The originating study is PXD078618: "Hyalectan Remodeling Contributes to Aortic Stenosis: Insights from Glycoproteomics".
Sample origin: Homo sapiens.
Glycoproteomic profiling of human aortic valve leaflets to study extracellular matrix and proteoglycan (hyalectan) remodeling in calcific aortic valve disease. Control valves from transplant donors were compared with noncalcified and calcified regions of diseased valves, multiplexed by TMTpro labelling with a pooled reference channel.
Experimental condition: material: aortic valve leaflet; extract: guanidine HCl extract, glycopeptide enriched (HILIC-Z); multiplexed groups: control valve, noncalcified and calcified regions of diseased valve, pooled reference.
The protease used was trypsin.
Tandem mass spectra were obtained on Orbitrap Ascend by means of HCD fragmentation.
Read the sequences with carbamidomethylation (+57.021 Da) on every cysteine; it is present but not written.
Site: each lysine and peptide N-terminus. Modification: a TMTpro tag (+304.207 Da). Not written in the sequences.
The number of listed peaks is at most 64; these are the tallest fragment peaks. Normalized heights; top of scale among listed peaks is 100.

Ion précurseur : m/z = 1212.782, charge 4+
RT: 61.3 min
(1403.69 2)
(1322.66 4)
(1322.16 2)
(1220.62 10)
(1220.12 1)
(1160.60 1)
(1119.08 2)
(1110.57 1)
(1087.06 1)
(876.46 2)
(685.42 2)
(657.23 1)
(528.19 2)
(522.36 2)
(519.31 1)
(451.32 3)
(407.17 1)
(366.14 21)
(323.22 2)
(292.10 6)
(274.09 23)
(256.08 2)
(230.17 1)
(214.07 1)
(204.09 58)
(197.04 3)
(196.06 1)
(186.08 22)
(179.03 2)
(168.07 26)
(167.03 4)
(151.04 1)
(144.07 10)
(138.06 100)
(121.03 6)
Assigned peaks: {"y1": 451.32, "y2": 522.36, "y3": 685.42, "b2": 519.31, "b5": 876.46, "HexNAc fragment": 138.06, "HexNAc fragment": 144.07, "HexNAc-2H2O": 168.07, "HexNAc-H2O": 186.08, "HexNAc": 204.09, "NeuAc-H2O": 274.09, "NeuAc": 292.10, "HexHexNAc": 366.14, "Hex2HexNAc": 528.19, "HexHexNAcNeuAc": 657.23, "Y0++": 1119.08, "Y1++": 1220.62, "Y2++": 1322.16, "Y2++ 13C": 1322.66}
Best candidate: VDLEDFEN[Glycan:HexNAc6Hex5NeuAc2]NTAYAK, 90%
Modified residues: an N-glycan of composition HexNAc6Hex5NeuAc2 on N8
Molecular formula: C187[13C]14H317N27[15N]4O104
Theoretical neutral mass: 4847.0821 Da
Cleavages seen: 5 of 13
Species: Homo sapiens
Residues the ladder does not order: V1-D2, L3-D5, F6-A11